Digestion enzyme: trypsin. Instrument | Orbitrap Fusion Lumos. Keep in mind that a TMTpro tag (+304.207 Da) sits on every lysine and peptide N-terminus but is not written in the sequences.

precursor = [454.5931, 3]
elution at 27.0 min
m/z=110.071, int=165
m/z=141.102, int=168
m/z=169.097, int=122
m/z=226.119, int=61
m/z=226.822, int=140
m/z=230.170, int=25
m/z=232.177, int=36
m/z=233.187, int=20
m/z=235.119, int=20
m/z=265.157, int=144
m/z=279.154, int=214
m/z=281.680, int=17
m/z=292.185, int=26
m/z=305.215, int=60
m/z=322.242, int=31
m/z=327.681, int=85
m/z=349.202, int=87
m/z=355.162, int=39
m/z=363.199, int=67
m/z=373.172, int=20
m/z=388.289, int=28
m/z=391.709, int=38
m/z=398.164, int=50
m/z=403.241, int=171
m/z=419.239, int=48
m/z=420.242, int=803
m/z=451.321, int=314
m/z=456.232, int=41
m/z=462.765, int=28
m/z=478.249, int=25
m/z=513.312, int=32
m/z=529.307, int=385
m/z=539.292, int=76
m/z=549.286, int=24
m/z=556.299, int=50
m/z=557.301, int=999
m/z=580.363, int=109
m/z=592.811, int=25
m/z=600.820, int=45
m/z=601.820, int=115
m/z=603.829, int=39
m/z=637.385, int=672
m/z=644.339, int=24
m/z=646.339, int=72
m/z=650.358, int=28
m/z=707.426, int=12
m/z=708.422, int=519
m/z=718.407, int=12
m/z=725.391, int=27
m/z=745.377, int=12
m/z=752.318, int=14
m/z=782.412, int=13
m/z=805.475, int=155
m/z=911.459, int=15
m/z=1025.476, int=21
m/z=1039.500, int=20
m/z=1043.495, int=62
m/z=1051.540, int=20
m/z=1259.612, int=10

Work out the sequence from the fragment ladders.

Precursor m/z = 454.5931, charge = 3+, neutral mass = 1360.757 Da.

y ladder, starting at 19.018 for water plus a proton, read from the C-terminus:
y1 451.321: +432.303 = K(+304.21)
y2 580.363: +129.042 = E
y3 637.385: +57.022 = G
y4 708.422: +71.037 = A
y5 805.475: +97.053 = P
From the last y ion to the whole peptide (MH+): 556.29 = a gap that could be D + H, after taking off the terminal +304.21

b ions, from the N-terminus, starting at a proton (1.007):
b1 420.242: +419.235 = D with the terminal +304.21
b2 557.301: +137.059 = H
b4 725.391: +168.090 = a gap that could be A + P
b5 782.412: +57.021 = G
b6 911.459: +129.047 = E
Interval from the last b ion to the full peptide (MH+ less H2O): 432.30 = K(+304.21)

Peptide match DHPAGEK; calc. mass 1360.760 Da.

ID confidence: secure
Peak assignments: 451.321 is y1 +K, 580.363 is y2 +E, 637.385 is y3 +G, 708.422 is y4 +A, 805.475 is y5 +P, 403.241 is y5++, 420.242 is b1 +D, 557.301 is b2 +H, 279.154 is b2++, 327.681 is b3++ +P, 725.391 is b4 +A, 363.199 is b4++, 782.412 is b5 +G, 391.709 is b5++, 911.459 is b6 +E, 456.232 is b6++, 281.680 is y2-H2O++, 462.765 is y6-H2O++, 539.292 is b2-H2O, 529.307 is a2, 141.102 is internal PA-CO, 169.097 is internal PA, 226.119 is internal PAG, 235.119 is internal HP, 355.162 is internal PAGE, 110.071 is immonium H, 305.215 is tag ion